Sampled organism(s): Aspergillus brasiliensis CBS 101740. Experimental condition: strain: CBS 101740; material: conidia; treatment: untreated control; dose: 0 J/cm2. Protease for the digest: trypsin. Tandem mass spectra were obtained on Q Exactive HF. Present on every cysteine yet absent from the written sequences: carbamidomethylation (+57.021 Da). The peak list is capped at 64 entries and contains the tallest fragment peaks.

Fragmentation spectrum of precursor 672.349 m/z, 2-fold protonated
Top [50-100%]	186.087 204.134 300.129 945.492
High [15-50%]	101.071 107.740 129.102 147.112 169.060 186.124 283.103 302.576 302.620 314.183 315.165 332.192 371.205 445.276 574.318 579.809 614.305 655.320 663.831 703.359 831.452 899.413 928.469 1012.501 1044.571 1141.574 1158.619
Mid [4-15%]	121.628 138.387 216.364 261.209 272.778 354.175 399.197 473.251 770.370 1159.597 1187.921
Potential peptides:
  GQNVNKEEIQGK (99%)
Cleavages seen: 10 of 11 | Protein: NmrA-like domain-containing protein (ASPBRDRAFT_36380, A0A1L9UZN0) | Protein positions: 4-15
Marked peaks:
- Q immonium, 101.071
- y1-H2O, 129.102
- y1, 147.112
- b2-NH3, 169.060
- b2, 186.087
- y2-H2O, 186.124
- y2, 204.134
- b3-NH3, 283.103
- b3, 300.129
- y3-H2O, 314.183
- y3-NH3, 315.165
- y3, 332.192
- a4, 371.205
- b4, 399.197
- y4, 445.276
- y8²⁺, 473.251
- y5, 574.318
- y10²⁺, 579.809
- parent-NH3²⁺, 663.831
- y6, 703.359
- b7, 770.370
- y7, 831.452
- b8, 899.413
- y8-NH3, 928.469
- y8, 945.492
- b9, 1012.501
- y9, 1044.571
- y10-NH3, 1141.574
- y10, 1158.619